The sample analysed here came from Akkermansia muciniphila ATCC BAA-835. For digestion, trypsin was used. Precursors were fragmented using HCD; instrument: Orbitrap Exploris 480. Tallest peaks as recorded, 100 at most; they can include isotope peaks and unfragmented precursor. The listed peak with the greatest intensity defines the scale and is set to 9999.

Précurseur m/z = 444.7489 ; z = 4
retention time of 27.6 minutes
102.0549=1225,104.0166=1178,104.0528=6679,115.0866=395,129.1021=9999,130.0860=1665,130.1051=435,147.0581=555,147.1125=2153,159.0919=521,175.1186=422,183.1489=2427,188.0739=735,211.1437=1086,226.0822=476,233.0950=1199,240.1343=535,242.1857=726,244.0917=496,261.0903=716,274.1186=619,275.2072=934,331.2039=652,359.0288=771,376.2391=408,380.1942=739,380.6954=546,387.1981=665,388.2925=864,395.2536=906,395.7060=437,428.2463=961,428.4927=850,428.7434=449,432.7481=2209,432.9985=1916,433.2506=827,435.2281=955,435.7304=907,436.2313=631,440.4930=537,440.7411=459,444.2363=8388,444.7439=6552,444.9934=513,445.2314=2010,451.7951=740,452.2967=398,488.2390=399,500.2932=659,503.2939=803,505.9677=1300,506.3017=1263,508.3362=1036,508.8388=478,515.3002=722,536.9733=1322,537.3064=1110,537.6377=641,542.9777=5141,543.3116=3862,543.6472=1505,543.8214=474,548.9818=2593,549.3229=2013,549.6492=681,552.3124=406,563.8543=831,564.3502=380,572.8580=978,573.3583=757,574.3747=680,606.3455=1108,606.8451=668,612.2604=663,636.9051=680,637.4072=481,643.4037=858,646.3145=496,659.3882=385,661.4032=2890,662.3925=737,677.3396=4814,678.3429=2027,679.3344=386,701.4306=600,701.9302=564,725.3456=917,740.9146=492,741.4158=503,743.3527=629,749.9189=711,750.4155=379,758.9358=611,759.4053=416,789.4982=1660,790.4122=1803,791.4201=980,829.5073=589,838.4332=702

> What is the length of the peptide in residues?
14 amino acid residues.

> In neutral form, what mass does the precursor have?
The expression (m/z − 1.00728) × 4 evaluates to 1774.966 Da.

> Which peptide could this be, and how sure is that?
MENEKELIKSWLKK 99%

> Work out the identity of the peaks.
m/z 102.05: immonium E
m/z 104.05: immonium M
m/z 129.10: y_1-H2O
m/z 130.09: y_1-NH3
m/z 130.11: y_1-H2O 13C
m/z 147.11: y_1
m/z 159.09: immonium W
m/z 233.10: a_2
m/z 261.09: b_2
m/z 275.21: y_2
m/z 331.20: y_5++
m/z 388.29: y_3
m/z 395.25: y_6++
m/z 440.49: p-NH3++++
m/z 440.74: p-NH3++++ 13C
m/z 451.80: y_7++
m/z 452.30: y_7++ 13C
m/z 505.97: y_12+++
m/z 506.30: y_12+++ 13C
m/z 508.34: y_8++
m/z 508.84: y_8++ 13C
m/z 515.30: int(IKSW)
m/z 548.98: y_13+++
m/z 563.85: y_9-H2O++
m/z 572.86: y_9++
m/z 573.36: y_9++ 13C
m/z 574.37: y_4
m/z 636.91: y_10++
m/z 637.41: y_10++ 13C
m/z 661.40: y_5
m/z 701.43: y_11++
m/z 701.93: y_11++ 13C
m/z 789.50: y_6